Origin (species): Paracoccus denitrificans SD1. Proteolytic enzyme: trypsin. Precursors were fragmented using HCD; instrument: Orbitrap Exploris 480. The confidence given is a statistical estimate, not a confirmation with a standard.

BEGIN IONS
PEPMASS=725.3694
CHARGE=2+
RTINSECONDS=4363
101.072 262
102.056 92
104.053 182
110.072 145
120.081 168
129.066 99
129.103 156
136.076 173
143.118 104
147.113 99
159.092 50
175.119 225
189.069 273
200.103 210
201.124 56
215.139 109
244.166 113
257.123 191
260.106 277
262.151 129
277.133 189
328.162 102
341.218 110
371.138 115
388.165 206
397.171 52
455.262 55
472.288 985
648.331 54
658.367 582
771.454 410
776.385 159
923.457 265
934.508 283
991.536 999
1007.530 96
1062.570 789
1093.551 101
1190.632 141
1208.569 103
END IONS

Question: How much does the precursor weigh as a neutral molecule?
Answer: Using (m/z − 1.00728) × 2, the mass is 1448.724 Da.

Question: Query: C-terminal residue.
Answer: R, arginine.

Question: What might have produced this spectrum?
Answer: MGAQAGYLWPISR (99%)

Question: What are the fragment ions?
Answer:
101.07 imm(Q)
104.05 imm(M)
129.07 internal-GA
136.08 imm(Y)
159.09 imm(W)
175.12 y(1)+
189.07 b(2)+
200.10 internal-AQ
201.12 internal-IS
257.12 internal-GAQ
260.11 b(3)+
262.15 y(2)+
328.16 internal-GAQA
371.14 b(4)-NH3+
388.17 b(4)+
455.26 y(4)-NH3+
472.29 y(4)+
658.37 y(5)+
771.45 y(6)+
934.51 y(7)+
991.54 y(8)+
1062.57 y(9)+
1190.63 y(10)+

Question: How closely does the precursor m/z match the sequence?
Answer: A theoretical m/z of 725.3690 puts the error at +0.5 ppm.